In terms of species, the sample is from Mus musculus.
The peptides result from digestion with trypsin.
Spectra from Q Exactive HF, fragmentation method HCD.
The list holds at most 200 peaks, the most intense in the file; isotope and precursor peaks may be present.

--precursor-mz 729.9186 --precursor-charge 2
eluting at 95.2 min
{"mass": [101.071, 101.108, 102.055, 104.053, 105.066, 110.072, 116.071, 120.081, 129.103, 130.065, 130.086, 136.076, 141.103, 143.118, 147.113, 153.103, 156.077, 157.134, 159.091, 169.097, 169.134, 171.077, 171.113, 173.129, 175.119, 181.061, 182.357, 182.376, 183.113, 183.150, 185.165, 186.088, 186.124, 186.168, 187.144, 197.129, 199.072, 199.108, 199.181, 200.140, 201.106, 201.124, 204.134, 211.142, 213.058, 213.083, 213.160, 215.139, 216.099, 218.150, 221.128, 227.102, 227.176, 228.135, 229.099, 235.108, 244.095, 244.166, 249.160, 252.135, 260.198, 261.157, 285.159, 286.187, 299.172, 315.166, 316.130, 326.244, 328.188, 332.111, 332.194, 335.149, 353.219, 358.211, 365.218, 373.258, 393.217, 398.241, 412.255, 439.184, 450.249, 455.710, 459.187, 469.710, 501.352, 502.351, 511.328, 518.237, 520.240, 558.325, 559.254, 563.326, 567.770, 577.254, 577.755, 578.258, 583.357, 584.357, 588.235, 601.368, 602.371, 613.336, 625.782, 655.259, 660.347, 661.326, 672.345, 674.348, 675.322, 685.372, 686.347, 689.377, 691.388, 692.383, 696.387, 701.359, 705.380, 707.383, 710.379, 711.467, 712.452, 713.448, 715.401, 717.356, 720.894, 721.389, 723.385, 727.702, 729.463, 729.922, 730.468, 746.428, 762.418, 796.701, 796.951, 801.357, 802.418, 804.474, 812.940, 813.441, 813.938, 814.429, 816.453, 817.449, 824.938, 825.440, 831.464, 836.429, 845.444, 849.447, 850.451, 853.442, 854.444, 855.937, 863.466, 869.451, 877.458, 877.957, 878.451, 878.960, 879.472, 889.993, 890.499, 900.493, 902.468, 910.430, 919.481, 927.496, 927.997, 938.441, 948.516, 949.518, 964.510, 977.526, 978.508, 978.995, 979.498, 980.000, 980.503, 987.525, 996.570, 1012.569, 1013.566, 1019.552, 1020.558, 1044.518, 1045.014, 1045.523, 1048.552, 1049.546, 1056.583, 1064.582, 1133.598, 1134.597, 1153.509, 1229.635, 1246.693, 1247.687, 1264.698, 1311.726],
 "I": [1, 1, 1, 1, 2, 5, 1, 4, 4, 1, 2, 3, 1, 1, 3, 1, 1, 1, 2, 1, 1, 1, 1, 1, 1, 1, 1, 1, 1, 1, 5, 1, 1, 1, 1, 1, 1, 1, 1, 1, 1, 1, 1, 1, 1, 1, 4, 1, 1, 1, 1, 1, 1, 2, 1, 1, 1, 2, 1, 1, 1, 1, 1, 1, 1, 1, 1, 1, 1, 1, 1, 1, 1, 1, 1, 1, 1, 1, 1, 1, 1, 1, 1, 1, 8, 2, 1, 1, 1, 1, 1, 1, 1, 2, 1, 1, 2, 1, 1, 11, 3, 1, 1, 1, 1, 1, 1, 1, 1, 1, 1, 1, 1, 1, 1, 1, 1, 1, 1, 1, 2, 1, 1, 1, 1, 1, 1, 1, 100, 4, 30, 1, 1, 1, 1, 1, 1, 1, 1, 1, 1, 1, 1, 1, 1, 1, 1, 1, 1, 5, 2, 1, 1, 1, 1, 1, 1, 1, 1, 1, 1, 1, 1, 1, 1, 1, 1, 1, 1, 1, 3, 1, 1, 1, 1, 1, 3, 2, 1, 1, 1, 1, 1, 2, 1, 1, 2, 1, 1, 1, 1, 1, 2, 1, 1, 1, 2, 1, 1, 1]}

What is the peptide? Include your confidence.
  VILNAVSGFLSNPK (firm, 99%)

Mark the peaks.
849.447 = y8 | 185.165 = a2 | 213.160 = b2 | 129.103 = y1-18 | 729.922 = prec^2 | 120.081 = immonium F | 147.113 = y1 | 948.516 = y9 | 1133.598 = y11 | 130.086 = y1-17 | 1246.693 = y12 | 1019.552 = y10 | 850.451 = y8 M+1 | 244.166 = y2 | 762.418 = y7 | 299.172 = int(LNA) | 1134.597 = y11 M+1 | 949.518 = y9 M+1 | 1247.687 = y12 M+1 | 358.211 = y3 | 511.328 = b5 | 186.168 = a2 M+1 | 1020.558 = y10 M+1 | 398.241 = int(LNAV) | 326.244 = b3 | 315.166 = int(LSN) | 558.325 = y5 | 285.159 = int(NAV) | 101.108 = immonium K | 412.255 = int(ILNA)

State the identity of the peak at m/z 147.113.
The ion y1 accounts for m/z 147.113: the last residue (K), charge 1+.